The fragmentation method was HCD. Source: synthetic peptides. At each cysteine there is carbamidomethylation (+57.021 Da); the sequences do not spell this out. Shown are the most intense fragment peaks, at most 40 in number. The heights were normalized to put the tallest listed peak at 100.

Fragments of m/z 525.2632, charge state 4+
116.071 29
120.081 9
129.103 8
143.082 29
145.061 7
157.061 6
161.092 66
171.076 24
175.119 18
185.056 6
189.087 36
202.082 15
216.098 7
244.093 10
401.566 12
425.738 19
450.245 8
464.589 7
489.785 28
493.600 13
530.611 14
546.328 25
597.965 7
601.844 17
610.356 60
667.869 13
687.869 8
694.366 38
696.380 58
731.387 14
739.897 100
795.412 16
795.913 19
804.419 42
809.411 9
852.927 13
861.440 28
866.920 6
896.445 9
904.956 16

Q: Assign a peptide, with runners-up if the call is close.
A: TSTSNESGDQLKRPFGAFR
Confidence in the match: 99%

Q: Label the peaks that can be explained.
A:
Imm-F	120.081
internal SG	145.061
a2	161.092
b2-H2O	171.076
y1	175.119
b2	189.087
internal SN	202.082
internal NE-CO	216.098
internal NE	244.093
y7^2	425.738
y4	450.245
y12^3	464.589
y8^2	489.785
y13^3	493.600
y9^2	546.328
y10-NH3^2	601.844
y10^2	610.356
y11^2	667.869
y12-NH3^2	687.869
y6	694.366
y12^2	696.380
y13-NH3^2	731.387
y13^2	739.897
y14-H2O^2	795.412
y14-H2O^2 13C	795.913
y14^2	804.419
y15-NH3^2	852.927
y15^2	861.440
y16-NH3^2	896.445
y16^2	904.956

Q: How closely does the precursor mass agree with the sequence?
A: The deviation from the calculated m/z of 525.2633 is -0.1 ppm.

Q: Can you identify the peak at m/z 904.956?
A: The ion y16^2 accounts for m/z 904.956: the last 16 residues (SNESGDQLKRPFGAFR), charge 2+.

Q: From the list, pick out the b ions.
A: b2.